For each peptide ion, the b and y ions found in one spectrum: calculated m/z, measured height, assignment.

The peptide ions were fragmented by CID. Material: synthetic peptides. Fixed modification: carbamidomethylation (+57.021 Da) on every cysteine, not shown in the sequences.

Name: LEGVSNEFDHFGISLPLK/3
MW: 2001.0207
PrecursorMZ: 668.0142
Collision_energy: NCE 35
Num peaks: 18
243.134 7 b2+
300.155 2 b3+
357.250 2 y3+
399.224 2 b4+
470.334 1 y4+
506.303 1 y9++
557.366 2 y5+
563.816 2 y10++
637.351 5 y11++
638.286 2 b11++
727.471 2 y7+
729.341 3 b7+
758.893 5 y13++
802.409 37 y14++
851.944 4 y15++
871.923 4 b16++
880.454 100 y16++
944.976 7 y17++

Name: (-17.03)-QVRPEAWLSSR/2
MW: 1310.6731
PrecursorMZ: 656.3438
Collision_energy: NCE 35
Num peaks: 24
211.108 2 b2+
262.151 4 y2+
297.156 2 b5++
332.674 7 b6++
349.183 15 y3+
367.209 36 b3+
425.714 2 b7++
462.267 25 y4+
464.262 8 b4+
473.243 18 y8++
482.256 1 b8++
525.772 1 b9++
551.294 5 y9++
569.288 1 b10++
593.304 52 b5+
648.346 34 y5+
664.341 15 b6+
719.383 82 y6+
848.426 10 y7+
850.421 37 b7+
945.479 100 y8+
963.505 40 b8+
1050.537 16 b9+
1137.569 15 b10+

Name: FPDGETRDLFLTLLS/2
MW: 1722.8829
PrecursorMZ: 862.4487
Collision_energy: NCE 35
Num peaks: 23
360.155 2 b3+
433.266 3 y4+
516.243 2 b9++
546.219 5 b5+
589.843 3 y10++
646.320 9 b11++
647.267 3 b6+
682.875 4 y12++
693.418 3 y6+
696.843 34 b12++
753.385 73 b13++
788.914 3 y14++
803.368 5 b7+
806.502 11 y7+
809.927 100 b14++
918.395 6 b8+
1031.479 18 b9+
1077.630 1 y9+
1178.548 16 b10+
1291.632 24 b11+
1364.742 2 y12+
1392.679 12 b12+
1505.763 6 b13+

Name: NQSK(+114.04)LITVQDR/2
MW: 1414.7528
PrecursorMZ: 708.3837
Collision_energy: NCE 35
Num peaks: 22
243.109 9 b2+
290.146 5 y2+
330.141 4 b3+
399.727 3 b6++
418.204 41 y3+
517.273 28 y4+
543.817 2 y8++
563.814 1 b9++
572.279 9 b4+
587.333 20 y9++
618.321 100 y5+
651.362 42 y10++
685.363 19 b5+
731.405 45 y6+
798.447 38 b6+
844.489 46 y7+
899.495 10 b7+
998.563 22 b8+
1086.627 14 y8+
1126.621 5 b9+
1173.659 32 y9+
1241.648 4 b10+

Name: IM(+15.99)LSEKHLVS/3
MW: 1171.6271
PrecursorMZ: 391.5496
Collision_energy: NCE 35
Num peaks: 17
205.118 4 y2+
261.127 16 b2+
292.182 9 y5++
318.202 1 y3+
356.703 25 y6++
359.694 4 b6++
374.211 23 b3+
400.219 4 y7++
428.223 12 b7++
455.261 2 y4+
456.761 51 y8++
461.243 1 b4+
484.765 64 b8++
530.279 32 y9++
534.299 100 b9++
583.356 2 y5+
590.285 3 b5+

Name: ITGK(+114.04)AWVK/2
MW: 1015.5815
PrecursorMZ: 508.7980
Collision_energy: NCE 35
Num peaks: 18
147.113 4 y1+
215.139 25 b2+
246.181 8 y2+
257.653 3 b4++
373.221 2 y5++
386.211 2 b6++
401.732 30 y6++
432.261 9 y3+
435.745 3 b7++
452.256 71 y7++
503.298 11 y4+
514.298 2 b4+
585.336 8 b5+
745.436 5 y5+
771.415 11 b6+
802.457 100 y6+
870.483 31 b7+
903.505 23 y7+